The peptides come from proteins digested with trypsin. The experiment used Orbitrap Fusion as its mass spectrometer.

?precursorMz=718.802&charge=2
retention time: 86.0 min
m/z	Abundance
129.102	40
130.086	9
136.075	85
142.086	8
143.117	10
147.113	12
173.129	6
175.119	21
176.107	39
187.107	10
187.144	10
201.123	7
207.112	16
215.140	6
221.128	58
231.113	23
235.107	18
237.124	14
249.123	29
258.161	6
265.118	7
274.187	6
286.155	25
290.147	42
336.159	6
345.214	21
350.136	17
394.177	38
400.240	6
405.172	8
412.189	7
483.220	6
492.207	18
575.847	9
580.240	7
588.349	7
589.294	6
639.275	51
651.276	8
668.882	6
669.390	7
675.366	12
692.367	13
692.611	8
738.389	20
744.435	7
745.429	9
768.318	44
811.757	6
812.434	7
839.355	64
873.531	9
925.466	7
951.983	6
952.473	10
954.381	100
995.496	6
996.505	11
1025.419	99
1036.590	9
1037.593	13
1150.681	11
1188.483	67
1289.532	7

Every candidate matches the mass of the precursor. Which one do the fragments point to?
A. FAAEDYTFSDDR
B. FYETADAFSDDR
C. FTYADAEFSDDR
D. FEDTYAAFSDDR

Best fit: C
Compare the matched b and y ions: 6 for A, 6 for B, 14 for C and 6 for D.

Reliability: 99%
Annotated peaks: 954.381 = y8 | 1025.419 = y9 | 136.075 = immonium Y | 1188.483 = y10 | 839.355 = y7 | 221.128 = a2 | 639.275 = y5 | 768.318 = y6 | 290.147 = y2 | 394.177 = b3-H2O | 249.123 = b2 | 231.113 = b2-H2O | 175.119 = y1 | 235.107 = int(YA) | 492.207 = y4 | 350.136 = int(YAD) | 207.112 = int(YA-CO) | 237.124 = int(TY-CO) | 405.172 = y3 | 651.276 = b6-H2O | 412.189 = b3 | 265.118 = int(TY) | 580.240 = b5-H2O | 1289.532 = y11 | 483.220 = b4 | 336.159 = int(TYA)